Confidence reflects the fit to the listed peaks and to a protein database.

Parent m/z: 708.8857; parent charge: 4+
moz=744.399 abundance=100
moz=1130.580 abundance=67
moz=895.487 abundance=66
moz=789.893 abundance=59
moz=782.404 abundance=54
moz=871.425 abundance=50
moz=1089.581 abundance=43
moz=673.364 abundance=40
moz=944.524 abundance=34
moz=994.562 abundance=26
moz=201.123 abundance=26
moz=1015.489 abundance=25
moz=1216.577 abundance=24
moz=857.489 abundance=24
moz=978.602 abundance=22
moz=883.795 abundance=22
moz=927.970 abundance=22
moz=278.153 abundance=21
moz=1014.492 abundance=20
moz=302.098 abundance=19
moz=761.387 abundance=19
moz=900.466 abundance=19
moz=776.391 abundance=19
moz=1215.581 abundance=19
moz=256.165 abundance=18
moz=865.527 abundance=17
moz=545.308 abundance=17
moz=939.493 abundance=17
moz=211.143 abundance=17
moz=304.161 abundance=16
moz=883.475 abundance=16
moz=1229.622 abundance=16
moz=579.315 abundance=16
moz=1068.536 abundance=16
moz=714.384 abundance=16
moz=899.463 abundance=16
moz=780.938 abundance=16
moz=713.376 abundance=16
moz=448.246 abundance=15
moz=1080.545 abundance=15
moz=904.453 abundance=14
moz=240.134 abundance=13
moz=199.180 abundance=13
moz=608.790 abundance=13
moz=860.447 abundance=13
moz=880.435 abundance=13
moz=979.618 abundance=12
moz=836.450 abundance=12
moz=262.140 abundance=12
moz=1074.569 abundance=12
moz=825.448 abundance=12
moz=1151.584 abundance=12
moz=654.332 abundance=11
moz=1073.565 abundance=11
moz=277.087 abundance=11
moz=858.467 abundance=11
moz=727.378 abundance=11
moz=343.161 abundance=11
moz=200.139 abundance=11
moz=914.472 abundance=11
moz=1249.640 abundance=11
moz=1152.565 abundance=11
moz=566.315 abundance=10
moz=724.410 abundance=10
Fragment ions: 278.153 (y2 +MK), 761.387 (y14++), 789.893 (y15++ +G), 871.425 (y16++ +Y), 927.970 (y17++ +L), 1089.581 (y20++ +PLI), 883.475 (y25+++), 256.165 (b3 +ALA), 865.527 (b9), 978.602 (b10 +I), 343.161 (int. AAAE)
Ranked matches:
1. ALAAAEKPLILYGSAVLERDDSASIMK (0.90)
Modifications: none; Elemental formula: C125H210N32O40S; Monoisotopic mass: 2831.5103 Da; Mass error: +1.2 ppm; Backbone bonds with an ion: 9 of 26; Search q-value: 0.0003; Organism: Ectocarpus siliculosus; Stretches of unproven order: A1-L2, A4-K7, P8-L9, S14-I25, M26-K27
Probable second peptide in the scan: TVM(+15.99)ENFVAFVDK, charge 2, m/z 708.35; its peaks: 201.123 (b2), 262.140 (y2), 579.315 (y5), 825.448 (y7), 939.493 (y8), 1068.536 (y9), 1215.581 (y10)

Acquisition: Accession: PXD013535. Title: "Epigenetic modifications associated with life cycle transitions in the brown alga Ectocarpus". The sample was obtained from Ectocarpus siliculosus. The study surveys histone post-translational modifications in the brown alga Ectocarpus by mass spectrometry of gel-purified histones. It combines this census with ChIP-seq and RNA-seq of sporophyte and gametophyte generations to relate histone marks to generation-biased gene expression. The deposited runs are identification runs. Conditions of this sample: strain: Ec32; material: histones from isolated nuclei; extract: acid-extracted histones, SDS-PAGE gel band, protease digest. The digest was prepared with trypsin. MS instrument: Q Exactive HF-X | fragmentation: HCD.